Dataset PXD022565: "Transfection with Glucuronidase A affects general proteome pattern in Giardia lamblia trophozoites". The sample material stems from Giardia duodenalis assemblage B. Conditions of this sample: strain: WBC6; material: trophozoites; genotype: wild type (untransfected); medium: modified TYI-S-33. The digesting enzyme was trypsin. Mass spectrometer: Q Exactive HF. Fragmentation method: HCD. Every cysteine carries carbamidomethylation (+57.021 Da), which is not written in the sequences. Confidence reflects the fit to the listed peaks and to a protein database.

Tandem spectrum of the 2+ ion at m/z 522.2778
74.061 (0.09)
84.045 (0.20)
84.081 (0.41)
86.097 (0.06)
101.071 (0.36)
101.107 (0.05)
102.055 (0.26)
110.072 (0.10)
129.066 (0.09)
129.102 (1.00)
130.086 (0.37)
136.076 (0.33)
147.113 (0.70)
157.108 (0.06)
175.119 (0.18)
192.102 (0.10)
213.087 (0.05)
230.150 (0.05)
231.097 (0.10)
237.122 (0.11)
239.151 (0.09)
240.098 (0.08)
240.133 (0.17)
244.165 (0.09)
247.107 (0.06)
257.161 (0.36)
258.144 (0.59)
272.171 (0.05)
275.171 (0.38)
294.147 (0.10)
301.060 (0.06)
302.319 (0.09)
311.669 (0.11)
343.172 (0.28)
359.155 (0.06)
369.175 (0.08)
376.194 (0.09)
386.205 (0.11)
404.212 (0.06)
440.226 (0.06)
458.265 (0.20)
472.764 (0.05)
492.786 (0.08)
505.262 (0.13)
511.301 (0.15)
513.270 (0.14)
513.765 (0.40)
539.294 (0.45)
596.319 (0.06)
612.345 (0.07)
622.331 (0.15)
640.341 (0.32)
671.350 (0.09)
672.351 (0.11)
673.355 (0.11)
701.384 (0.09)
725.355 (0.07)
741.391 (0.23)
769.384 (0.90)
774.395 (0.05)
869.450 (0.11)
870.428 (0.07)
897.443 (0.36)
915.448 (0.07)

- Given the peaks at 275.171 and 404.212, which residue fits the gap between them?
  Observed 129.041, residue mass 129.043, matched to glutamate (E).

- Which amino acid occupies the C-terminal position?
  Lysine [K].

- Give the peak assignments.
  immonium T 74.061 | immonium E-H2O 84.045 | immonium K-NH3 84.081 | immonium Q 101.071 | immonium K 101.107 | immonium E 102.055 | y1-H2O 129.102 | y1-NH3 130.086 | y1 147.113 | int. TE-H2O 213.087 | int. TE 231.097 | y2-H2O 257.161 | y2-NH3 258.144 | y2 275.171 | b6-H2O++ 311.669 | b3 343.172 | int. TEQ 359.155 | b7-H2O++ 376.194 | y3-H2O 386.205 | y3 404.212 | b4 440.226 | y4 505.262 | a5 511.301 | precursor-H2O++ 513.270 | precursor-NH3++ 513.765 | b5 539.294 | a6 612.345 | b6-H2O 622.331 | b6 640.341 | y6 701.384 | a7 741.391 | b7 769.384 | a8 869.450 | y8-NH3 870.428 | b8 897.443

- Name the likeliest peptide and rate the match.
  RGEPVTEQK
Estimated probability: 99%